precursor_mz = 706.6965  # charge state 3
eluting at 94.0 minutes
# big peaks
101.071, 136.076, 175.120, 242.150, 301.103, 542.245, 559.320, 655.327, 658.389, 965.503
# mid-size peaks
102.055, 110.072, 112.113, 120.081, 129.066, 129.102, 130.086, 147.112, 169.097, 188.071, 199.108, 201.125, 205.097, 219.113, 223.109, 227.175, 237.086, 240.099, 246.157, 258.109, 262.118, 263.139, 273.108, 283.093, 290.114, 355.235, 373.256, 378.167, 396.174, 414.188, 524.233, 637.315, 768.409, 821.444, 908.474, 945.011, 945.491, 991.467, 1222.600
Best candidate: (+42.01)-EELQLLQEQGSYVGEVVR
Probability: 85%
Next best: anything else (confidence 15%)
Calculated monoisotopic mass: 2117.0641 Da; Explained intensity: 78%; Bonds covered: 13 of 17; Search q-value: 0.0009; Protein match: 26S proteasome regulatory subunit 8 (PSMC5, P62195); Position in protein: 61-78; Organism: Homo sapiens; Order taken from the database: E1-E2, E8-Q9, G14-E15
Marked peaks: 559.320 y5 | 965.503 y9 | 136.076 Imm-Y | 658.389 y6 | 542.245 b4 | 655.327 b5 | 242.150 internal-LQ | 301.103 b2 | 175.120 y1 | 101.071 Imm-Q | 821.444 y7 | 283.093 b2-H2O | 414.188 b3 | 908.474 y8 | 258.109 internal-QE | 240.099 internal-QE-H2O | 396.174 b3-H2O | 1222.600 y11 | 263.139 internal-YV | 524.233 b4-H2O | 637.315 b5-H2O | 373.256 y3 | 355.235 internal-LQL | 273.108 a2 | 768.409 b6 | 102.055 Imm-E | 227.175 internal-LL

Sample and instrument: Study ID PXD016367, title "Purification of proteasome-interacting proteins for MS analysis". This one is from Homo sapiens. Conditions of this sample: strain: HCT116; material: cells; genotype: PSMD6-EGFP-3xFLAG knock-in (homozygous); treatment: formaldehyde cross-linking 0.2%; extract: anti-FLAG pull-down, FLAG peptide elution. Peptides were produced with trypsin as the protease. MS instrument: Q Exactive | fragmentation: HCD.